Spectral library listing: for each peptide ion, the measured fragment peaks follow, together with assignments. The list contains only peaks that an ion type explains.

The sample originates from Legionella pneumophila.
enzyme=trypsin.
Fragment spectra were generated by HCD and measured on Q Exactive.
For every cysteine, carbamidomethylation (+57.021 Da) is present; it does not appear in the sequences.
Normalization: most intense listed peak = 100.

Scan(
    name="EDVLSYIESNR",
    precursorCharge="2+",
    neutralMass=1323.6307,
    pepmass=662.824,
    Mz=[102.055, 136.076, 173.129, 175.119, 183.113, 185.165, 187.108, 201.123, 213.160, 215.103, 217.082, 223.108, 227.066, 243.134, 245.077, 251.103, 272.135, 282.181, 289.162, 300.192, 316.150, 326.135, 328.187, 344.145, 346.176, 359.167, 364.186, 376.194, 429.234, 439.219, 457.229, 487.226, 488.210, 493.230, 505.237, 526.251, 544.262, 601.294, 618.321, 689.314, 764.359, 781.384, 850.406, 851.393, 868.416, 963.490, 964.479, 981.501, 1080.569],
    I=[2, 3, 2, 6, 3, 4, 2, 6, 4, 2, 5, 2, 15, 2, 56, 2, 2, 1, 3, 2, 5, 12, 2, 36, 2, 2, 1, 17, 2, 5, 3, 2, 2, 1, 27, 5, 1, 1, 36, 1, 1, 42, 4, 3, 100, 3, 2, 41, 8],
    ion=["a1", "imm(Y)", "int LS-28", "y1", "int LS-18", "int VL-28", "int DV-28", "int LS", "int VL", "int DV", "a2", "int SY-28", "b2-18", "int IE", "b2", "int SY", "y2-17", "int VLS-18", "y2", "int VLS", "a3", "b3-18", "int DVL", "b3", "int LSY-18", "y3-17", "int LSY", "y3", "a4", "b4-18", "b4", "y4-18", "y4-17", "int SYIE", "y4", "b5-18", "b5", "y5-17", "y5", "b6-18", "y6-17", "y6", "y7-18", "y7-17", "y7", "y8-18", "y8-17", "y8", "y9"]
)
Confidence in the match: 99%

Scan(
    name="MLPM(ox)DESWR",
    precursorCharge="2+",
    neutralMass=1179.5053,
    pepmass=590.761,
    Mz=[102.055, 104.053, 158.093, 159.092, 175.119, 217.137, 245.132, 360.122, 436.699, 448.231, 468.698, 577.273, 692.300, 775.337, 839.336, 872.390, 936.389],
    I=[4, 10, 7, 28, 13, 70, 11, 4, 37, 7, 100, 11, 29, 12, 18, 44, 37],
    ion=["imm(E)", "imm(M)", "y1-17", "imm(W)", "y1", "a2", "b2", "int PM(ox)D", "y7-64(2+)", "y3", "y7(2+)", "y4", "y5", "y6-64", "y6", "y7-64", "y7"]
)
Confidence in the match: 99%

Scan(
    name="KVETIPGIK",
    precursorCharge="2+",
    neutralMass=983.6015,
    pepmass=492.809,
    Mz=[101.108, 129.102, 130.086, 147.113, 155.081, 197.128, 200.176, 210.160, 211.144, 215.139, 228.171, 260.197, 268.166, 312.155, 317.218, 330.166, 339.203, 357.213, 396.260, 414.271, 441.234, 484.295, 527.355, 543.351, 553.335, 571.345, 628.403, 707.409, 725.419, 739.435, 757.446, 810.509, 838.505, 856.514],
    I=[6, 100, 12, 23, 4, 3, 2, 4, 5, 2, 5, 4, 8, 2, 4, 4, 2, 2, 4, 68, 2, 6, 4, 2, 2, 6, 9, 2, 8, 6, 46, 2, 4, 28],
    ion=["a1", "y1-18", "y1-17", "y1", "int PG", "int TI-18", "a2", "b2-18", "b2-17", "int TI", "b2", "y2", "int IPG", "int VET-18", "y3", "int VET", "b3-18", "b3", "y4-18", "y4", "b4-17", "p-17(2+)", "y5", "a5", "b5-18", "b5", "y6", "b7-18", "b7", "y7-18", "y7", "a8", "b8", "y8"]
)
Confidence in the match: 99%

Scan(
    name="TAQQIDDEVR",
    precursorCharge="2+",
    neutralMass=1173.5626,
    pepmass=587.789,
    Mz=[101.071, 145.097, 155.082, 158.092, 173.092, 175.119, 200.103, 229.118, 242.150, 257.124, 257.161, 273.156, 274.187, 283.140, 301.151, 328.161, 344.145, 360.104, 370.208, 373.688, 385.220, 403.230, 411.199, 412.183, 428.713, 429.209, 492.741, 518.257, 542.294, 615.274, 616.257, 633.284, 728.360, 746.369, 856.416, 857.399, 874.427, 984.475, 985.459, 1002.486, 1073.524],
    I=[71, 69, 3, 2, 50, 24, 13, 3, 1, 22, 3, 1, 38, 5, 17, 2, 1, 3, 1, 2, 3, 24, 3, 3, 1, 16, 41, 39, 3, 4, 1, 100, 2, 95, 13, 23, 72, 8, 27, 22, 3],
    ion=["imm(Q)", "a2", "b2-18", "y1-17", "b2", "y1", "int AQ", "int ID", "int QI", "int QQ", "y2-17", "a3", "y2", "b3-18", "b3", "int AQQ", "int IDD", "int DDE", "int QQI", "y6(2+)", "y3-18", "y3", "b4-18", "b4-17", "y7-18(2+)", "b4", "y8-18(2+)", "y4", "b5", "y5-18", "y5-17", "y5", "y6-18", "y6", "y7-18", "y7-17", "y7", "y8-18", "y8-17", "y8", "y9"]
)
Confidence in the match: 99%

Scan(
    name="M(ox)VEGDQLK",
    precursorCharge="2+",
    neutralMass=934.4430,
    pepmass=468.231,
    Mz=[101.072, 102.056, 129.102, 130.086, 147.113, 183.113, 219.116, 247.111, 260.197, 301.114, 312.155, 370.246, 371.229, 376.154, 386.202, 388.255, 430.157, 436.230, 459.716, 484.203, 548.205, 560.304, 612.261, 671.336, 689.347, 788.416],
    I=[8, 9, 43, 16, 29, 7, 100, 20, 12, 11, 3, 3, 9, 11, 2, 8, 6, 21, 3, 2, 2, 30, 3, 17, 67, 13],
    ion=["imm(Q)", "imm(E)", "y1-18", "y1-17", "y1", "b2-64", "a2", "b2", "y2", "int GDQ", "b3-64", "y3-18", "y3-17", "b3", "y7-17(2+)", "y3", "int EGDQ", "p-64(2+)", "p-17(2+)", "b5-64", "b5", "y5", "b6-64", "y6-18", "y6", "y7"]
)
Confidence in the match: 99%

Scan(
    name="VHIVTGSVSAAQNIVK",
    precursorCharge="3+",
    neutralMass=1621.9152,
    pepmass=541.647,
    Mz=[101.071, 110.072, 129.102, 130.086, 131.082, 141.066, 147.113, 159.077, 159.113, 169.097, 185.165, 187.108, 200.103, 200.140, 209.139, 213.160, 228.134, 230.113, 237.135, 243.109, 246.181, 251.151, 314.146, 327.203, 350.219, 356.193, 358.172, 359.266, 427.230, 449.287, 473.309, 532.324, 550.335, 584.339, 589.346, 601.368, 607.356, 666.395, 672.405, 676.378, 694.388, 726.414, 743.442, 775.450, 793.456, 812.463, 830.474, 862.478],
    I=[5, 31, 22, 25, 38, 5, 41, 31, 4, 13, 5, 6, 5, 5, 4, 6, 6, 6, 59, 7, 19, 4, 15, 4, 59, 7, 3, 4, 12, 25, 12, 14, 14, 12, 6, 30, 14, 6, 100, 61, 64, 3, 43, 22, 13, 4, 85, 17],
    ion=["imm(Q)", "imm(H)", "y1-18", "y1-17", "int TG-28", "int TG-18", "y1", "int TG", "int SV-28", "int SV-18", "int IV-28", "int SV", "int AQ", "int NI-28", "a2", "int IV", "int NI", "int SAA", "b2", "int QN", "y2", "int HI", "int AQN", "int NIV", "b3", "int QNI", "int SAAQ", "y3", "int AQNI", "b4", "y4", "b5-18", "b5", "y5-17", "b6-18", "y5", "b6", "a7", "y6", "b7-18", "b7", "y7-17", "y7", "b8-18", "b8", "y8-18", "y8", "b9-18"]
)
Confidence in the match: 99%